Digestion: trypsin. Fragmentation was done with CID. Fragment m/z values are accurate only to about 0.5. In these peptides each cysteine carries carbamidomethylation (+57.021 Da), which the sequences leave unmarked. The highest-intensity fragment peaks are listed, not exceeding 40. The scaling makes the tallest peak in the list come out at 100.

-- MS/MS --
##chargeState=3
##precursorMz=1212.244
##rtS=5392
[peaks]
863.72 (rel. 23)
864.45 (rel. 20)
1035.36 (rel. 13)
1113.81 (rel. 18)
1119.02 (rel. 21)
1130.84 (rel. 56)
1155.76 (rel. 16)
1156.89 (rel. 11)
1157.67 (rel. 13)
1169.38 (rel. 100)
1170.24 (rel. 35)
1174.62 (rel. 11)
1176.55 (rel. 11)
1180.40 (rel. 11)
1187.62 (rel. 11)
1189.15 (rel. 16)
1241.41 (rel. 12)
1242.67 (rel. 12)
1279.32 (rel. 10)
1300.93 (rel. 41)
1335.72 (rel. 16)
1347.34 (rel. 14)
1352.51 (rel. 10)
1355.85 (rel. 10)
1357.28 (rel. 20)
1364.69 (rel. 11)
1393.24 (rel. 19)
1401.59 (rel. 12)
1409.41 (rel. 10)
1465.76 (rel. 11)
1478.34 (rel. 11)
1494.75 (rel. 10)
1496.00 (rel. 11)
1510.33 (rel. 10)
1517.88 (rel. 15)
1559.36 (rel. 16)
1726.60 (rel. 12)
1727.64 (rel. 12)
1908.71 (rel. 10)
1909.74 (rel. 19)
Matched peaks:
1241.41,y11
1726.60,y15
863.72,y15(2+)
1300.93,y23(2+)
1357.28,y24(2+)
1494.75,y26(2+)
1559.36,y27(2+)
1169.38,y30(3+)
1035.36,b8
1908.71,b16
1352.51,y12-NH3
1727.64,y15+i
Proposed sequence: KIEFEQFLPMMQAISN(deam)NKDQGGYEDFVEGLR
Probability: 25%
Other candidates: KIEFEQFLPMMQAISNN(deam)KDQGGYEDFVEGLR (confidence 10%); KIEFEQFLPMMQAISNNKDQ(deam)GGYEDFVEGLR (confidence 5%); KIEFEQFLPMMQ(deam)AISNNKDQGGYEDFVEGLR (confidence 5%); something unlisted (confidence 55%)
The fragments leave the site open.